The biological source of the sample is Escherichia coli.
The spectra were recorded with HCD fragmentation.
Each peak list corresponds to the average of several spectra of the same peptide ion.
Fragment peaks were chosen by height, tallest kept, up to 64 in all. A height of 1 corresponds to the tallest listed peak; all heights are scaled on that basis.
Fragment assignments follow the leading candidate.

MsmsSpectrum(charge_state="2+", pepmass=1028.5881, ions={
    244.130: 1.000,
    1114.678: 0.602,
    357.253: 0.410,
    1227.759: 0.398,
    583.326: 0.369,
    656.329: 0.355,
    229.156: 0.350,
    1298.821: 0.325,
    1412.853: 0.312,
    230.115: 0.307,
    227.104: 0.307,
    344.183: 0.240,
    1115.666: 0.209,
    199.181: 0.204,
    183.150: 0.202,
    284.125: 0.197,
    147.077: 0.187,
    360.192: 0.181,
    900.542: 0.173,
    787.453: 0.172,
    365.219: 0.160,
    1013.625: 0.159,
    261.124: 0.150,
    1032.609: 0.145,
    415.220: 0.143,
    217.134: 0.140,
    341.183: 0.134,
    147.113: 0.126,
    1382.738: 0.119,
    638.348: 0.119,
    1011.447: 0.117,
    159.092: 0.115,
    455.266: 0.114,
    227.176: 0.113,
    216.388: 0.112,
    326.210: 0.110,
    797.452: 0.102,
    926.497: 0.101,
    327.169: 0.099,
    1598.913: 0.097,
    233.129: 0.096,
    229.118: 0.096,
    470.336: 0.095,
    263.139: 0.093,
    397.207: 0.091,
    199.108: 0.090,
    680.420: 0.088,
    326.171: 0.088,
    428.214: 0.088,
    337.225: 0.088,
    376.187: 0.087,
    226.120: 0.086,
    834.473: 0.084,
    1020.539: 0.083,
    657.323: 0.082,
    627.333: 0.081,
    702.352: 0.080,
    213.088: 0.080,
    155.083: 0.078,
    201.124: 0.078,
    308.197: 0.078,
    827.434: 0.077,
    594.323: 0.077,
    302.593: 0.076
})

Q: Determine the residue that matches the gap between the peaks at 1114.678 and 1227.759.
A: It works out to 113.081, which fits leucine or isoleucine (L/I) (residue mass 113.084).

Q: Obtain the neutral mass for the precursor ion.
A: 2055.162 Da, found by subtracting 1.00728 from the m/z and multiplying the difference by 2.

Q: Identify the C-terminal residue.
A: Lysine, written K.

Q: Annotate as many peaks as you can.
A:
- 1114.68: y10
- 357.25: y3
- 1227.76: y11
- 1412.85: y13
- 1115.67: y10 13C
- 199.18: a2
- 900.54: y8
- 787.45: y7
- 1013.63: y9
- 147.11: y1
- 159.09: immonium W
- 227.18: b2
- 1598.91: y14
- 470.34: y4
- 834.47: y15-H2O 2+

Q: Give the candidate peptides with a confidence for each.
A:
1) LLSGSWNAITLIESTLPLK	very high

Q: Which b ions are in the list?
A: b2.

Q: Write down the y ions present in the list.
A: y1, y3, y4, y7, y8, y9, y10, y11, y13 and y14.